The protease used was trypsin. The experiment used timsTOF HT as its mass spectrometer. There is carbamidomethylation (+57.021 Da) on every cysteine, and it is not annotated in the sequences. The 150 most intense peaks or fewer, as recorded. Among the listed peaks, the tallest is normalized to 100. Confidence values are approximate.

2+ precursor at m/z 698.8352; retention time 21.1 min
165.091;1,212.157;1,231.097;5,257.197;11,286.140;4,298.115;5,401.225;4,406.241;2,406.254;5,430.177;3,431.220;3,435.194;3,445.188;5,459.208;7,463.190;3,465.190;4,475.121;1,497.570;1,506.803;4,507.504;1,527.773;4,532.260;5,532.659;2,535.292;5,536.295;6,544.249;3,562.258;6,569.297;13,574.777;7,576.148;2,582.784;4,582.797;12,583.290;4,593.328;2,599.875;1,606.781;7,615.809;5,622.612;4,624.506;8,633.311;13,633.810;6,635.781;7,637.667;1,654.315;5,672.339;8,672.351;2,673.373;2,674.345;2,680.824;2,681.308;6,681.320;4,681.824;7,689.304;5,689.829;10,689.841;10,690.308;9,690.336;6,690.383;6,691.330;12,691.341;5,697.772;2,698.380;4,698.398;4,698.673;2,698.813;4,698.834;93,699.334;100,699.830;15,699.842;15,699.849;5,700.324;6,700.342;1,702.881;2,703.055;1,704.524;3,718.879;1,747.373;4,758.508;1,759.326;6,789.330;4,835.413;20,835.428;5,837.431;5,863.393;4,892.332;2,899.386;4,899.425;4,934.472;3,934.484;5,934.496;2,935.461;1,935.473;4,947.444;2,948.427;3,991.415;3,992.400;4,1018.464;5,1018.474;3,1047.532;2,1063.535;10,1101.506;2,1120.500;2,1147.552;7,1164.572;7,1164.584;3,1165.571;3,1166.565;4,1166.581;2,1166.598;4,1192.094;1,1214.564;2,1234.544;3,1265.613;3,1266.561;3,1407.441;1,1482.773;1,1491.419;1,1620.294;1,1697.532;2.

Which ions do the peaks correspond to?
- y2-H2O, 257.197
- y3, 406.254
- a4, 435.194
- b4, 463.190
- y8 2+, 532.260
- y4, 535.292
- b5-H2O, 544.249
- b5, 562.258
- y9 2+, 582.784
- y9 2+ isotope, 583.290
- y10 2+, 633.311
- y10 2+ isotope, 633.810
- y5, 672.351
- parent-H2O 2+, 689.829
- parent-NH3 2+, 690.308
- parent-H2O 2+ isotope, 690.336
- parent 2+, 698.834
- parent 2+ isotope, 699.334
- parent 2+ 2nd isotope, 699.830
- parent 2+ 2nd isotope, 699.842
- parent 2+ 3rd isotope, 700.342
- y6, 835.413
- y7, 934.484
- b8, 991.415
- y8, 1063.535
- y9-NH3, 1147.552
- y9, 1164.572
- y9 isotope, 1165.571
- y9 2nd isotope, 1166.565
- y9 2nd isotope, 1166.581
- y10, 1265.613

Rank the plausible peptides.
1. MTTEVYHEMKK: secure

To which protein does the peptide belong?
Enolase (eno, A0ABY6HQ76), residues 187 to 197.